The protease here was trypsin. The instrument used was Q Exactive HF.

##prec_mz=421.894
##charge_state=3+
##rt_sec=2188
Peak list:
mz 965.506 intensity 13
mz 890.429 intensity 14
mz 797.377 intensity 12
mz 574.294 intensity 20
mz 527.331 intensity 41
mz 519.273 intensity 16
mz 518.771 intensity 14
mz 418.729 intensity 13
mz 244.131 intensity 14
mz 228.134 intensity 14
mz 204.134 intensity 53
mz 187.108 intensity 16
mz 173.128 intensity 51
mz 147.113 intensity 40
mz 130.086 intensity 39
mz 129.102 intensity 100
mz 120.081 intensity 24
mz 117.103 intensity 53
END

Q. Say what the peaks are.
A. 147.113 [y1 +K], 204.134 [y2 +G], 418.729 [y7^2], 965.506 [y8 +E], 518.771 [y9^2 +A], 228.134 [b2 +VQ], 129.102 [y1-18], 130.086 [y1-17], 187.108 [y2-17], 574.294 [y10-17^2], 120.081 [Imm-F], 519.273 [y9^2 isotope]

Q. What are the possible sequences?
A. VQAELRESFGK (99%)

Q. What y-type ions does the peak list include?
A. y1, y2, y7, y8 and y9.

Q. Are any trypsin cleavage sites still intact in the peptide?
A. The missed-cleavage count is 1, with no cut after R6.